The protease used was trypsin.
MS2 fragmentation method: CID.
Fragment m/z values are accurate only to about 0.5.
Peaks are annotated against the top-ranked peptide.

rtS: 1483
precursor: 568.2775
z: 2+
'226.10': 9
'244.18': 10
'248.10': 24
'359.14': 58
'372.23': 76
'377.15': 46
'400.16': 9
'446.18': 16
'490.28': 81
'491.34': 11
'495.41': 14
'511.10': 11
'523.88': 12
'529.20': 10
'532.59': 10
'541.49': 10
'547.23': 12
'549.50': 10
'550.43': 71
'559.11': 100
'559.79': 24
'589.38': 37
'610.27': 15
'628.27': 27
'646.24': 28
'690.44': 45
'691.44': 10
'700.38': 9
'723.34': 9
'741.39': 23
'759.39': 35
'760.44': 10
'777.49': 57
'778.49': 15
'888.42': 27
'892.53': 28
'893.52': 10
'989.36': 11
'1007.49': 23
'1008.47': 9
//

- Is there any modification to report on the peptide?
  No, none.

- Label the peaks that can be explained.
  248.10 is y2 +TK, 377.15 is y3 +E, 490.28 is y4 +I, 589.38 is y5 +V, 690.44 is y6 +T, 777.49 is y7 +S, 892.53 is y8 +D, 1007.49 is y9 +D, 244.18 is b3 +AGD, 359.14 is b4 +D, 446.18 is b5 +S, 547.23 is b6 +T, 646.24 is b7 +V, 759.39 is b8 +I, 888.42 is b9 +E, 523.88 is y10-H2O^2+, 226.10 is b3-H2O, 529.20 is b6-H2O, 628.27 is b7-H2O, 741.39 is b8-H2O, 559.11 is precursor-H2O^2+, 491.34 is y4 isotope, 691.44 is y6 isotope, 778.49 is y7 isotope, 893.52 is y8 isotope, 1008.47 is y9 isotope

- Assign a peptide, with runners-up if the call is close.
  AGDDSTVIETK
Estimated probability: 0.99

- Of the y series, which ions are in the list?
  y2, y3, y4, y5, y6, y7, y8 and y9.